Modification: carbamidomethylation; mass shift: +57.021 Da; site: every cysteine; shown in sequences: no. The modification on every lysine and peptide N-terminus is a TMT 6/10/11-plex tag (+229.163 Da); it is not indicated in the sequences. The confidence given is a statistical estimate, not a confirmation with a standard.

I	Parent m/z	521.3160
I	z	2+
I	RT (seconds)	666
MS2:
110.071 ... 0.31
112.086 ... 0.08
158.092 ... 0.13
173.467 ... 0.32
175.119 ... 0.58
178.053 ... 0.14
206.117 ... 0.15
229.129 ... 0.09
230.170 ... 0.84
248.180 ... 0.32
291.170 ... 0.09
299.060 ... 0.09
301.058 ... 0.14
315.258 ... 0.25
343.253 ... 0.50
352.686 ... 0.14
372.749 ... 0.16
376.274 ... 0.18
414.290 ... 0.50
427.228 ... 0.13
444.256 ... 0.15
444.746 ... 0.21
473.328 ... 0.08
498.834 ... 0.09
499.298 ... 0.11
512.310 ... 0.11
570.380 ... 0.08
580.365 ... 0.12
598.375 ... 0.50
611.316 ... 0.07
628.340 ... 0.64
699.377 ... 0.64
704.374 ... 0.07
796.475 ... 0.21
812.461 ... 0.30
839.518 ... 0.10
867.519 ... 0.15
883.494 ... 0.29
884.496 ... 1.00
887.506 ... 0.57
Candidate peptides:
- LAPSPTAR, probability 0.99
Monoisotopic mass: 1040.6181 Da | Precursor error: -0.7 ppm | Explained intensity: 55% | Backbone bonds with an ion: 5 of 7 | Source protein: Putative leucine-rich protein (CTHT_0044910, G0S984) | Protein's organism: Chaetomium thermophilum | Measured neutral mass: 1040.617 Da | Residues whose order the peaks leave open: P3-S4, P5-T6
Ion assignments:
- 112.086: imm. R-17
- 158.092: y1-17
- 175.119: y1
- 229.129: y2-17
- 230.170: tag ion
- 315.258: a1
- 343.253: b1
- 414.290: b2
- 427.228: y4-17
- 444.256: y4
- 512.310: parent-18^2
- 570.380: a4
- 580.365: b4-18
- 598.375: b4
- 611.316: y6-17
- 628.340: y6
- 699.377: y7
- 796.475: b6
- 839.518: a7
- 867.519: b7

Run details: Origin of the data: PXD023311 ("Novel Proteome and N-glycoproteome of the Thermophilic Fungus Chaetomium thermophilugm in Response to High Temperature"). The sample is from Thermochaetoides thermophila. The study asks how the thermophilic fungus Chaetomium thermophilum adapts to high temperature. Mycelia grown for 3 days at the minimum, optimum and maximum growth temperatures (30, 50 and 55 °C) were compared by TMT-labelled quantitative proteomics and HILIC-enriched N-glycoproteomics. The sample was digested using trypsin. The fragmentation method was HCD, and the measurements were made on Q Exactive Plus.